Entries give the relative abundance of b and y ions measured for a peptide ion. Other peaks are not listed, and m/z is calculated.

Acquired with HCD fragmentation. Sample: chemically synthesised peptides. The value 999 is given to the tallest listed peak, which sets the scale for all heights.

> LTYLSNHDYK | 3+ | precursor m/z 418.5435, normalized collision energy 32
	147.113 / 514 y1
	215.139 / 284 b2
	281.635 / 25 y4^2
	310.176 / 768 y2
	338.656 / 16 y5^2
	378.202 / 32 b3
	382.172 / 118 y6^2
	425.203 / 177 y3
	438.714 / 188 y7^2
	520.246 / 61 y8^2
	562.262 / 286 y4
	570.770 / 58 y9^2
	676.305 / 168 y5
	763.337 / 999 y6
	876.421 / 656 y7
	1039.484 / 43 y8

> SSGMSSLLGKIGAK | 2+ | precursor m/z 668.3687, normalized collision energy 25
	147.113 / 156 y1
	175.071 / 98 b2
	218.150 / 68 y2
	232.093 / 389 b3
	275.171 / 300 y3
	363.133 / 168 b4
	388.255 / 239 y4
	443.790 / 26 y9^2
	450.165 / 120 b5
	487.306 / 268 y10^2
	516.350 / 101 y5
	537.197 / 58 b6
	552.826 / 210 y11^2
	573.372 / 830 y6
	581.337 / 839 y12^2
	624.853 / 332 y13^2
	650.281 / 86 b7
	686.456 / 757 y7
	763.365 / 127 b8
	799.540 / 320 y8
	886.572 / 588 y9
	948.482 / 61 b10
	973.604 / 999 y10
	1061.566 / 176 b11
	1104.645 / 68 y11
	1118.587 / 50 b12
	1161.666 / 113 y12
	1189.625 / 110 b13

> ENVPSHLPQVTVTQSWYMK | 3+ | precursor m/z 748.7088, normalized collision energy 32
	147.113 / 630 y1
	244.093 / 995 b2
	278.153 / 133 y2
	343.161 / 283 b3
	441.217 / 308 y3
	627.296 / 112 y4
	714.328 / 338 y5
	734.369 / 97 y12^2
	777.389 / 161 b7
	943.434 / 999 y7
	951.483 / 287 y16^2
	1002.500 / 286 b9
	1042.503 / 627 y8
	1143.550 / 452 y9
	1467.730 / 143 y12

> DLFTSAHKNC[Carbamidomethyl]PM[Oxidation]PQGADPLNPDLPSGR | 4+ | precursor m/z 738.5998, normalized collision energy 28
	175.119 / 45 y1
	208.616 / 42 y4^2
	229.118 / 99 b2
	232.140 / 21 y2
	319.172 / 44 y3
	371.198 / 570 y7^2
	376.187 / 39 b3
	416.225 / 666 y4
	428.220 / 128 y8^2
	477.234 / 33 b4
	529.309 / 583 y5
	533.288 / 20 y10^2
	564.266 / 13 b5
	567.589 / 10 b15^3
	587.769 / 15 b10^2
	626.320 / 18 y12^2
	636.296 / 15 b11^2
	644.336 / 207 y6
	654.831 / 12 y13^2
	709.813 / 40 b12^2
	727.346 / 13 y20^3
	741.389 / 999 y7
	758.340 / 20 b13^2
	772.362 / 51 b7
	822.369 / 57 b14^2
	850.880 / 25 b15^2
	855.432 / 344 y8
	859.404 / 22 y24^3
	886.398 / 83 b16^2
	900.457 / 29 b8
	926.427 / 21 b26^3
	943.912 / 601 b17^2
	1014.500 / 16 b9
	1048.980 / 89 b19^2
	1174.531 / 31 b10
	1418.619 / 42 b12

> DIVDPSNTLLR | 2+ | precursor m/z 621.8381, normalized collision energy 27
	175.119 / 24 y1
	229.118 / 632 b2
	288.203 / 16 y2
	328.187 / 117 b3
	352.208 / 2 y6^2
	400.735 / 495 y7^2
	401.287 / 12 y3
	443.214 / 81 b4
	458.248 / 74 y8^2
	502.335 / 19 y4
	507.783 / 25 y9^2
	540.266 / 5 b5
	564.325 / 3 y10^2
	616.378 / 26 y5
	627.298 / 1 b6
	703.410 / 54 y6
	800.462 / 999 y7
	842.389 / 3 b8
	915.489 / 530 y8
	955.473 / 2 b9
	1014.558 / 300 y9
	1068.557 / 1 b10

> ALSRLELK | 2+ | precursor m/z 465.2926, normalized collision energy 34
	147.113 / 374 y1
	185.128 / 91 b2
	260.197 / 296 y2
	271.176 / 3 b5^2
	272.160 / 10 b3
	335.698 / 16 b6^2
	373.232 / 23 y6^2
	389.239 / 6 y3
	428.262 / 97 b4
	429.774 / 103 y7^2
	502.324 / 15 y4
	541.346 / 61 b5
	658.425 / 18 y5
	670.388 / 999 b6
	745.457 / 382 y6
	783.472 / 269 b7
	858.541 / 70 y7

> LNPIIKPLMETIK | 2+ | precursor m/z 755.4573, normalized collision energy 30
	147.113 / 93 y1
	228.134 / 217 b2
	260.197 / 44 y2
	325.187 / 118 b3
	361.245 / 31 y3
	438.271 / 113 b4
	480.283 / 7 y8^2
	490.287 / 26 y4
	536.825 / 25 y9^2
	551.355 / 35 b5
	593.367 / 10 y10^2
	621.328 / 26 y5
	641.894 / 999 y11^2
	698.915 / 114 y12^2
	831.464 / 454 y7
	959.559 / 255 y8
	1072.643 / 272 y9
	1185.728 / 34 y10
	1250.718 / 15 b11
	1282.780 / 179 y11